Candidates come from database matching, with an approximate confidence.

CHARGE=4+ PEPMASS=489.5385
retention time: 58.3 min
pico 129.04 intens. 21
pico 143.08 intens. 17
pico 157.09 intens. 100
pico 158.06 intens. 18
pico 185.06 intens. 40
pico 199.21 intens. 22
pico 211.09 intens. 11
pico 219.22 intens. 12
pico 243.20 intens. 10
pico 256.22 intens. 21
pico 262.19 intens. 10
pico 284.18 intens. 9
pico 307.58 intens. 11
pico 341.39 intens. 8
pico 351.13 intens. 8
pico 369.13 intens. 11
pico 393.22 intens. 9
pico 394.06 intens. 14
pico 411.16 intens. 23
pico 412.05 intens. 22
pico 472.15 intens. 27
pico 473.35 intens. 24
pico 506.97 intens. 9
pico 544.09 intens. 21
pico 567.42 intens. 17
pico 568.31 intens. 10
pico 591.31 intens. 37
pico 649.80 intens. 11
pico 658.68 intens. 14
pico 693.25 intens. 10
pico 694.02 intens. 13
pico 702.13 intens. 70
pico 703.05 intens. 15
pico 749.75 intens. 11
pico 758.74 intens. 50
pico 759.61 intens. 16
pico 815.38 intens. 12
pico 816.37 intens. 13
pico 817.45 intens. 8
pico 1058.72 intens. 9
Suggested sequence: AIAALISEKLETLRNQGK
Estimated confidence: very strong, 99%
Modified residues: none
Calculated mass: 1954.1211 Da
Mass error: +1.9 ppm
Bond coverage: 8 of 17
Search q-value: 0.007
Protein's organism: Homo sapiens
Neutral mass: 1954.125 Da
Matched peaks: y1-H2O (129.04) | a2 (157.09) | b2 (185.06) | b3 (256.22) | y15(3+) (567.42) | y16(3+) (591.31) | y11(2+) (658.68) | y12(2+) (702.13) | y13(2+) (758.74) | y14(2+) (815.38) | y7 (816.37) | y7 iso1 (817.45) | y9 (1058.72)

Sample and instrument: The sample originates from Homo sapiens. Conditions of this sample: strain: MDA-MB-231; material: cell lysate; treatment: plated on fibrillar type I collagen; time: 90 min on collagen; extract: anti-GFP immunoprecipitation (GFP-Trap), on-bead digest. Digested with trypsin. Precursors were fragmented using HCD; instrument: Orbitrap Fusion. Fragment m/z values are accurate only to about 0.5.